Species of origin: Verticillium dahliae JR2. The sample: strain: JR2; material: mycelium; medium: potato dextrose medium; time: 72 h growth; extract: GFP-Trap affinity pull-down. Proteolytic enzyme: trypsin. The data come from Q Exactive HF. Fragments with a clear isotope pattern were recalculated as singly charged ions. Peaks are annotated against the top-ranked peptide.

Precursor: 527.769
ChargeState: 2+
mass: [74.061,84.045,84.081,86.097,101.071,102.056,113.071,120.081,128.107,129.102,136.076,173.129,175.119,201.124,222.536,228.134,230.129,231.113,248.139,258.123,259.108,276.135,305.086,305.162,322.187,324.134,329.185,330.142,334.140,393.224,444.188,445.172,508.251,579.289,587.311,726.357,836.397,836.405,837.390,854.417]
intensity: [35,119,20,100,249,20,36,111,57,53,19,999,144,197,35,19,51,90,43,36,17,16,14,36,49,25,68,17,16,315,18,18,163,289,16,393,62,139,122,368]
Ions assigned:
y1 +R 175.119
y2 +F 322.187
y3 +A 393.224
y4 +D 508.251
y5 +A 579.289
y6 +F 726.357
y7 +Q 854.417
b2 +TV 201.124
b3 +Q 329.185
y2-NH3 305.162
y7-H2O 836.405
y7-NH3 837.390
a1 74.061
a2 173.129
int VQ 228.134
int QF-CO 248.139
int QF 276.135
int FAD 334.140
imm Q-NH3 84.045
imm Q 101.071
imm F 120.081
Peptide call: TVQFADAFR
Reliability: 0.99
Alternatives: none found
Elemental formula: C48H71N13O14
Share of listed intensity explained: 85%
Bonds covered: 7 of 8
Protein match: Isochorismatase family protein family (BJF96_g991, A0AA45AQY0)
Stretches of unproven order: T1-V2